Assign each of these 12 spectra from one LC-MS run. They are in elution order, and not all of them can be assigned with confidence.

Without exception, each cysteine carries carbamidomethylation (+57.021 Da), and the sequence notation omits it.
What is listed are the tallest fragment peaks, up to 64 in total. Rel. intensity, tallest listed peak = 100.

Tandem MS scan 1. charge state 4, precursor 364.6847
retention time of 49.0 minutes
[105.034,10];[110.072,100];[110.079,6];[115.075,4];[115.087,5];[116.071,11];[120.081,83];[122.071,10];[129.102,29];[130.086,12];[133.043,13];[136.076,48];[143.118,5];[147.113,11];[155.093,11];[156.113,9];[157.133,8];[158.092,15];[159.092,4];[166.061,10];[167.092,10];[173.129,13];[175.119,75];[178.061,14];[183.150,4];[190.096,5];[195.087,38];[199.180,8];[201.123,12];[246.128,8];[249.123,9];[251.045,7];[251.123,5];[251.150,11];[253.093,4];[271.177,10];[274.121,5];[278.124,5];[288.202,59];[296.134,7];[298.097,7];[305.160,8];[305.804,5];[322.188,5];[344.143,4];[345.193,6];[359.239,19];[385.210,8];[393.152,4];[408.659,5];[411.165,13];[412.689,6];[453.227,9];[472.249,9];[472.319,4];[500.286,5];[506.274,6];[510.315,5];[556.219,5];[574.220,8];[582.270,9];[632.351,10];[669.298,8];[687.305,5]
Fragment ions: y(1) +R (175.119); y(2) +L (288.202); y(3) +A (359.239); y(4) +L (472.319); y(5) +C (632.351); y(6)++ +H (385.210); b(2) +GH (195.087); b(3) +T (296.134); b(4) +D (411.165); b(5) +Y (574.220); b(6) +I (687.305); b(7)++ +H (412.689); y(1)-NH3 (158.092); y(2)-NH3 (271.177); b(3)-H2O (278.124); b(4)-H2O (393.152); b(5)-H2O (556.219); b(6)-H2O (669.298); a(2) (167.092); internal CL-CO (246.128); internal IH (251.150); internal CL (274.121); internal HC (298.097); imm(H) (110.072); imm(C(cam)) (133.043); imm(Y) (136.076)
Likeliest peptide: GHTDYIHCLALR - confident, 99%
Molecular formula: C63H98N20O18S; Cleavages seen: 10 of 11

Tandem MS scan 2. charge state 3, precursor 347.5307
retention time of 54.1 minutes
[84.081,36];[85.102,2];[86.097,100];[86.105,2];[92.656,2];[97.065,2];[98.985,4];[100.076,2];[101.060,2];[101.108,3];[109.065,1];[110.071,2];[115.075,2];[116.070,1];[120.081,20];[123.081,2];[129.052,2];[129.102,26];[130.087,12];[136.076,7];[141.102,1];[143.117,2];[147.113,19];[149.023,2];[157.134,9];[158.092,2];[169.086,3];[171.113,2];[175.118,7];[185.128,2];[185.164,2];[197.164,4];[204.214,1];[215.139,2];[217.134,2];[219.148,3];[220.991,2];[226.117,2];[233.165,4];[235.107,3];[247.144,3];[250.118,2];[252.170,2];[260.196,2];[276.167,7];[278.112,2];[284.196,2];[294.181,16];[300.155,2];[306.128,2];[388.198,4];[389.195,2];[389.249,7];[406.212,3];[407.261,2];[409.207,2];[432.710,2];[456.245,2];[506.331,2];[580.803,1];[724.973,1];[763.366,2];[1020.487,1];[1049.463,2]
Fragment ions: y(1) +K (147.113); y(2) +F (294.181); y(3) +D (409.207); b(3) +KNY (406.212); y(1)-H2O (129.102); y(1)-NH3 (130.087); b(2)-NH3 (226.117); b(3)-H2O (388.198); a(1) (101.108); internal NY-CO (250.118); internal NY (278.112); imm(K-NH3) (84.081); imm(L/I) (86.097); imm(F) (120.081); imm(Y) (136.076)
Likeliest peptide: KNYLIDFK - probable, 95%
Molecular formula: C50H77N11O13; Cleavages seen: 4 of 7

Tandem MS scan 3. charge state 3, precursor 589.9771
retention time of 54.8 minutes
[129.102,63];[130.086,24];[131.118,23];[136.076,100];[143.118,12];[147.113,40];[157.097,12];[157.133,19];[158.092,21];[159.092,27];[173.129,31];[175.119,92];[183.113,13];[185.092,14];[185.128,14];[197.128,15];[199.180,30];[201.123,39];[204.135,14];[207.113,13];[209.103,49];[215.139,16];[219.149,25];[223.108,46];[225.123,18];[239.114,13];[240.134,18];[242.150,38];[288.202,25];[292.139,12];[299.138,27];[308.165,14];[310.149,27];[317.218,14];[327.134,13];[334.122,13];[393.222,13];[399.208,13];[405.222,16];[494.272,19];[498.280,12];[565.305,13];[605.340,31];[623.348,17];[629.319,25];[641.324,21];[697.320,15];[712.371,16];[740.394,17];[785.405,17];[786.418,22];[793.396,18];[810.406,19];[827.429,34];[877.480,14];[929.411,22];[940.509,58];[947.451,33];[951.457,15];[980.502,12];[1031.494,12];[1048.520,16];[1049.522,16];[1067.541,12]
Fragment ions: y(1) +R (175.119); y(3) +FA (393.222); y(4) +T (494.272); y(5) +A (565.305); y(7) +NN (793.396); y(9) +SA (951.457); y(10) +P (1048.520); b(2) +AH (209.103); b(3) +T (310.149); b(6) +LLS (623.348); y(1)-NH3 (158.092); y(10)-NH3 (1031.494); b(3)-H2O (292.139); b(4)-H2O (405.222); b(6)-H2O (605.340); b(13)-NH3++ (629.319); y(10) 13C (1049.522)
Likeliest peptide: AHTLLSPPSANNATFAR - confident, 99%
Molecular formula: C77H122N24O24; Cleavages seen: 10 of 16

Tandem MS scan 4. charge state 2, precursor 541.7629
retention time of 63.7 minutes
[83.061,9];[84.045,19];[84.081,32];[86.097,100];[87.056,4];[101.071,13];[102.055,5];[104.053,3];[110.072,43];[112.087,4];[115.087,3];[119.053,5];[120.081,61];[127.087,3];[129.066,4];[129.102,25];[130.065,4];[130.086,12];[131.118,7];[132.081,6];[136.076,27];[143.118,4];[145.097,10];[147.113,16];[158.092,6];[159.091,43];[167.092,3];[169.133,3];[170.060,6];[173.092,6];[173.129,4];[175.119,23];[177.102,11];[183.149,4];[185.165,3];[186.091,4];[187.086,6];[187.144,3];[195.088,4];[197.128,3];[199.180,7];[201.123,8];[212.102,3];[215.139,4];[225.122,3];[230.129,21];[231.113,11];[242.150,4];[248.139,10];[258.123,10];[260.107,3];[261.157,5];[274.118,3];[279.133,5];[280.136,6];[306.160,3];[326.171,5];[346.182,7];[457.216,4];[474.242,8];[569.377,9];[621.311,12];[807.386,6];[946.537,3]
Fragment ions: y(1) +R (175.119); y(3) +GN (346.182); y(4) +Q (474.242); y(5) +F (621.311); y(6) +W (807.386); y(1)-NH3 (158.092); y(4)-NH3 (457.216); b(2)-H2O (258.123); a(1) (101.071); a(2) (248.139); imm(Q-NH3) (84.045); imm(N) (87.056); imm(R-NH3) (112.087); imm(F) (120.081); imm(W) (159.091)
Likeliest peptide: QFWFQGNR - confident, 99%
Molecular formula: C51H67N15O12; Cleavages seen: 5 of 7

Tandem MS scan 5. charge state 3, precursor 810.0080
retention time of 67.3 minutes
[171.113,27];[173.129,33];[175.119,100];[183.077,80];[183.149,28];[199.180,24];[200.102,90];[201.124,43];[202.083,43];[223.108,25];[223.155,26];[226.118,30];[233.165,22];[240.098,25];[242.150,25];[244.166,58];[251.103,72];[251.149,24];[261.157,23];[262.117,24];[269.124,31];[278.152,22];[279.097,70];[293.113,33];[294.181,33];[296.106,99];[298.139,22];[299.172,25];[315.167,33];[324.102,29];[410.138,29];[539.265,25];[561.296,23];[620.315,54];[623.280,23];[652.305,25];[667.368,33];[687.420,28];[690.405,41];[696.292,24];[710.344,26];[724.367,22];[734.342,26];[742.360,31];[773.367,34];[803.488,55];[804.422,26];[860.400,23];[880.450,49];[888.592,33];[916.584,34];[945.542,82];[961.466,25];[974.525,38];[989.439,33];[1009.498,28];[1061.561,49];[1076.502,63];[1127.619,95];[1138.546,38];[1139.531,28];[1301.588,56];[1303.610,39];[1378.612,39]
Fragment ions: y(5) (710.344); y(7) +AV (880.450); y(8) +E (1009.498); y(9) +E (1138.546); y(10) +Y (1301.588); b(2) +AQ (200.102); b(2)-NH3 (183.077)
Likeliest peptide: AQCYMDTEQYEEAVRDYEK - probable, 90%
Molecular formula: C102H150N26O39S2; Cleavages seen: 6 of 18

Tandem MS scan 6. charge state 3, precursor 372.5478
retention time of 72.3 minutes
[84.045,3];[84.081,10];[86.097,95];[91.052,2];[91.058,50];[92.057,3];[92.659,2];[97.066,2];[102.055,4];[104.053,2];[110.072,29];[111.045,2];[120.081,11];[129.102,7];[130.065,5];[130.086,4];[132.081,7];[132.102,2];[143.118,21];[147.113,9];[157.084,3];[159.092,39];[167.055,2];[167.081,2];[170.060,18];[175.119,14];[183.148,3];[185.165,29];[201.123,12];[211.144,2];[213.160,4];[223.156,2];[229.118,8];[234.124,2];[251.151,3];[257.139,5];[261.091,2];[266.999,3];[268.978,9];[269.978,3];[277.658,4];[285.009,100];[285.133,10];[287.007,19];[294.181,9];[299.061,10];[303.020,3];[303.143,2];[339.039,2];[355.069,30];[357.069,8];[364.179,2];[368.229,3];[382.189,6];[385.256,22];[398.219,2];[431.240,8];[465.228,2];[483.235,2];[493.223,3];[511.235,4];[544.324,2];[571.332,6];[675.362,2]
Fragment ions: y(1) +K (147.113); y(2) +F (294.181); y(3) +H (431.240); y(4) +I (544.324); y(5) +M (675.362); b(2) +VI (213.160); y(1)-H2O (129.102); y(1)-NH3 (130.086); a(2) (185.165); internal MIH (382.189); internal IHF (398.219); internal EMIH (511.235); imm(E-H2O) (84.045); imm(K-NH3) (84.081); imm(L/I) (86.097); imm(E) (102.055); imm(M) (104.053); imm(H) (110.072); imm(F) (120.081)
Likeliest peptide: VIVEMIHFK - confident, 99%
Molecular formula: C53H86N12O12S; Cleavages seen: 6 of 8

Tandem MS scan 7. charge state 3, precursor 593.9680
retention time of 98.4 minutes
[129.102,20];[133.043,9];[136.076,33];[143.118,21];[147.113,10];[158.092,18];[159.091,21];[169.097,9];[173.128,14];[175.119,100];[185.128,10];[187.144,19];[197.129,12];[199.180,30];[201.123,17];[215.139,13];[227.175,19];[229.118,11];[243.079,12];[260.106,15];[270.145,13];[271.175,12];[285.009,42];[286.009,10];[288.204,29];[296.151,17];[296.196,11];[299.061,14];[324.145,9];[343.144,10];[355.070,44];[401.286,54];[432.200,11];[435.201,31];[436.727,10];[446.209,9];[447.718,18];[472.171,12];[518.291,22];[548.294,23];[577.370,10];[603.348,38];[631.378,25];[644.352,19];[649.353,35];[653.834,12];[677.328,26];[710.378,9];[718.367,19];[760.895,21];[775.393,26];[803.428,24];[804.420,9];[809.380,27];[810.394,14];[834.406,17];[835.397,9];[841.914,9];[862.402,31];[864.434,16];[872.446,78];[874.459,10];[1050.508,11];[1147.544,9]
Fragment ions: y(1) +R (175.119); y(2) +L (288.204); y(4) +TE (518.291); b(8) (872.446); b(8)++ (436.727); y(1)-NH3 (158.092); y(2)-NH3 (271.175); y(7)-NH3++ (446.209); y(13)-H2O++ (810.394)
Likeliest peptide: AAVQTNMRDFQTELR - possible, 45%; else another sequence or form - possible, 55%

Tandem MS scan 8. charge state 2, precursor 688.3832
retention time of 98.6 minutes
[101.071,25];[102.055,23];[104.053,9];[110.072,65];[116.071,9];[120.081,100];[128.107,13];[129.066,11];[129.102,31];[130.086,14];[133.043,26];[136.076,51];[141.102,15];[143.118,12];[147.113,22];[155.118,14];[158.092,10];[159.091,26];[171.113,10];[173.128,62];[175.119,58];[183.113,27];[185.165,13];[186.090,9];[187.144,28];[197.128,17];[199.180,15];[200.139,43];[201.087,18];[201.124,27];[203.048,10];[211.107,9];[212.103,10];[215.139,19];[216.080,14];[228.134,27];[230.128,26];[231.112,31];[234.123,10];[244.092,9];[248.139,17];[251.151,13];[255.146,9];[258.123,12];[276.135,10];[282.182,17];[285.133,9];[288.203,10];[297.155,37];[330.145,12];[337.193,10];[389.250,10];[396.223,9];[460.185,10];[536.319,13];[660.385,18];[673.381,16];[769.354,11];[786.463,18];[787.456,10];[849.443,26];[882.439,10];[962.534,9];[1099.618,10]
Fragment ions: y(1) +R (175.119); y(4) +TLF (536.319); y(7) +PES (849.443); y(8) +L (962.534); b(2) +NL (228.134); y(1)-NH3 (158.092); b(2)-NH3 (211.107); b(3)-H2O (297.155); b(4)-H2O (396.223); a(2) (200.139); imm(E) (102.055); imm(F) (120.081)
Likeliest peptide: NLSVLPESTLFR - probable, 90%
Molecular formula: C62H102N16O19; Cleavages seen: 5 of 11
Apparently also in the isolation window: QFAEILHFTLR (2+), giving b(2) (276.135); y(2) (288.203); y(3) (389.250); y(5) (673.381); y(6) (786.463); y(9) (1099.618)

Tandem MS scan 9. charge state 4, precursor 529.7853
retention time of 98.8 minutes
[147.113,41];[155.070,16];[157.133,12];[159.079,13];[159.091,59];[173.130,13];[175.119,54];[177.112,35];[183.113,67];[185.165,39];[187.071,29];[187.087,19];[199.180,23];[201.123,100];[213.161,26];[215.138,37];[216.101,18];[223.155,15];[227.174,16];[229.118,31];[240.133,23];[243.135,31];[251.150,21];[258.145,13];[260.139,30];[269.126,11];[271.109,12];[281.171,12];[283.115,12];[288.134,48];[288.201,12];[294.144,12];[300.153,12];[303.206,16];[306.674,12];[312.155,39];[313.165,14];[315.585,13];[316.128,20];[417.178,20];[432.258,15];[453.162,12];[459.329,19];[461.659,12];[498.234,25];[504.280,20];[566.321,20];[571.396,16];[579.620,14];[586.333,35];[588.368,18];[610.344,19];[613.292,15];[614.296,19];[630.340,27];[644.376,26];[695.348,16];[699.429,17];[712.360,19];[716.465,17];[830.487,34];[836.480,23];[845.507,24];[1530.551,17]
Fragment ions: y(1) +K (147.113); y(4) +ALK (459.329); y(5) +E (588.368); y(6) +K (716.465); y(7) +E (845.507); y(11)++ (630.340); b(2) +EV (229.118); b(3)-H2O (312.155); b(4)-H2O (498.234); a(2) (201.123); internal LEG (300.153); internal TWE (417.178); imm(W) (159.091)
Likeliest peptide: EVTWEVLEGEVEKEALKK - probable, 90%
Molecular formula: C95H154N22O32; Cleavages seen: 7 of 17

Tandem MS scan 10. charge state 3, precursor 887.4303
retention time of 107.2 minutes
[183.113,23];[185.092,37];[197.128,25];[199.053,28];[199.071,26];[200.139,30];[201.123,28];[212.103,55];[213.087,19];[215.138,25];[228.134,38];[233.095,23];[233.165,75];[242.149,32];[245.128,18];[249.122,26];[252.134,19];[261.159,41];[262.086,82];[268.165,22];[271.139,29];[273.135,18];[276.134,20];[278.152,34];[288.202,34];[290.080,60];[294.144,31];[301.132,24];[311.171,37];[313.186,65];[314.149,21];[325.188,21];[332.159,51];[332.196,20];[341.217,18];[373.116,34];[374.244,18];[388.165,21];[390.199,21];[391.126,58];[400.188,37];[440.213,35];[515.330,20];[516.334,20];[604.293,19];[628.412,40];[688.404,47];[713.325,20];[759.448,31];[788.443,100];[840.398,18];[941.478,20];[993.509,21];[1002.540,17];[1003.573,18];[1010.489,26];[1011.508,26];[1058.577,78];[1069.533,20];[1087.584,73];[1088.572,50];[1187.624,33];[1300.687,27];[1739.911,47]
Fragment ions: y(2) +LR (288.202); y(4) +NI (515.330); y(5) +L (628.412); y(6) +C (788.443); y(9) +GNV (1058.577); y(10) +E (1187.624); y(15) (1739.911); b(2) +CE (290.080); b(3) +T (391.126); y(17)-H2O++ (1011.508); b(3)-H2O (373.116); a(2) (262.086); internal GNV (271.139); internal PNI (325.188); internal LNI (341.217); internal CLN (388.165); internal PNID (440.213)
Likeliest peptide: CETMVYHPNIDLEGNVCLNILR - probable, 90%
Molecular formula: C113H182N32O36S3; Cleavages seen: 9 of 21

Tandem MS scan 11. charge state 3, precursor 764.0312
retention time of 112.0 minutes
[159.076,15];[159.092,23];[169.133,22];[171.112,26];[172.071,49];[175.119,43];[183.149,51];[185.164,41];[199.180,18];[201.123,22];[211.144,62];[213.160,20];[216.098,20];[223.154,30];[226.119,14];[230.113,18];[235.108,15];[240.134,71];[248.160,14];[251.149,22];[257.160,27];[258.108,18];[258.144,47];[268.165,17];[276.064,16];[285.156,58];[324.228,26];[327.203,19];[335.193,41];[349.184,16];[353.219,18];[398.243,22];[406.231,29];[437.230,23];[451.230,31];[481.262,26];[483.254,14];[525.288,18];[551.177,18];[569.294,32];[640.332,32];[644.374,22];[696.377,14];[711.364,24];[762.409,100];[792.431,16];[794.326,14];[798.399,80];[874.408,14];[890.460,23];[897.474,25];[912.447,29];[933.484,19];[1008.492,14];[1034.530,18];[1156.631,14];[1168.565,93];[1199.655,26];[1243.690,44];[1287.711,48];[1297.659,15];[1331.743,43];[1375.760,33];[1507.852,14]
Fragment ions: y(2) +TK (248.160); y(3) +S (335.193); y(4) +A (406.231); y(5) +Y (569.294); y(6) +A (640.332); y(7) +A (711.364); y(8) +S (798.399); y(9) +V (897.474); b(2) +VA (171.112); b(3) +S (258.144); y(3)-H2O++ (159.092); b(3)-H2O (240.134); internal SAA (230.113); internal PLI (324.228)
Likeliest peptide: VASMPLISSTCDMVSAAYASTK - probable, 90%
Molecular formula: C96H160N24O34S3; Cleavages seen: 10 of 21

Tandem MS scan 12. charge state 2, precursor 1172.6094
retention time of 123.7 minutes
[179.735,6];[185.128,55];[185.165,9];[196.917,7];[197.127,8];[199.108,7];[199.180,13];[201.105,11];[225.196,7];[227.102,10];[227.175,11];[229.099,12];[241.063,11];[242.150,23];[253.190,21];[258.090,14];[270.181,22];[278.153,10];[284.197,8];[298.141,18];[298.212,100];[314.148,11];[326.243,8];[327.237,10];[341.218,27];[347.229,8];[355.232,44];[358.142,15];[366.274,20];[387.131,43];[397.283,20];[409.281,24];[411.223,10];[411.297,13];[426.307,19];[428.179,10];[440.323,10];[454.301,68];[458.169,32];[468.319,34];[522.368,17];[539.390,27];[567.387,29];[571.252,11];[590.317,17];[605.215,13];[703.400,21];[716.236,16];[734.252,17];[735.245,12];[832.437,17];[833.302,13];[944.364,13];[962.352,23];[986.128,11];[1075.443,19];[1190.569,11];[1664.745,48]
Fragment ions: y(3) +TVK (347.229); y(5) +QD (590.317); y(6) +I (703.400); y(7) +E (832.437); y(14) (1664.745); b(2) +AL (185.128); b(3) +L (298.212); b(4) +I (411.297); b(6) +VG (567.387); a(6) (539.390); internal IVG (270.181); internal LIV (326.243); internal PME (358.142); internal PMECSE (734.252)
Likeliest peptide: ALLIVGIPMECSEVEIQDTVK - probable, 90%
Molecular formula: C102H174N24O34S2; Cleavages seen: 9 of 20

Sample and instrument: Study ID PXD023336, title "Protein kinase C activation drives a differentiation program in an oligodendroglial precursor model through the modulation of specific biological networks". organism=Homo sapiens. Whole-cell protein extraction, FASP digestion with trypsin, C18 desalting; nanoLC C18 with 2 h gradient, Q Exactive top-10 DDA, MaxQuant label-free quantification (MaxLFQ). Sample details: strain: MO3.13 oligodendroglial cell line; material: cells; treatment: untreated control; medium: DMEM high glucose with 10% FBS. The enzyme used for digestion was trypsin. Data were collected with HCD fragmentation on Q Exactive.